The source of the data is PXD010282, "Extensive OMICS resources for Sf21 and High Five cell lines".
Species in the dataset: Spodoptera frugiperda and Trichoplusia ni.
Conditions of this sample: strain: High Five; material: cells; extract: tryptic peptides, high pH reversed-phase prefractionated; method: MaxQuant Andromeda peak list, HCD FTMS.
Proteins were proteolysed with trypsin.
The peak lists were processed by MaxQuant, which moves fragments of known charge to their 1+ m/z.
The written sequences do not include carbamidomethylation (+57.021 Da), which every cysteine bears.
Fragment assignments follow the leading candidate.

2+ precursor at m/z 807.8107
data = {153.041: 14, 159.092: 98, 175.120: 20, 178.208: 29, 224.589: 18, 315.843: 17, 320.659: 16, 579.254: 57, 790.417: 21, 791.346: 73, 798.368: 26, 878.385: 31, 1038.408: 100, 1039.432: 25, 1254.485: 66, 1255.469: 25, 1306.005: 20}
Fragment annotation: 175.120 = y1, 579.254 = y5, 791.346 = y7, 878.385 = y8, 1038.408 = y9, 1254.485 = y11, 159.092 = imm. W
Rank 1: SSWSECSPN[Deamidated]GEMSR
Match confidence: 90%
Modified residues: deamidation on N9 | Formula: C63H95N19O27S2 | Mass error: -1.1 ppm | Matched intensity: 68% | Bond coverage: 6 of 13 | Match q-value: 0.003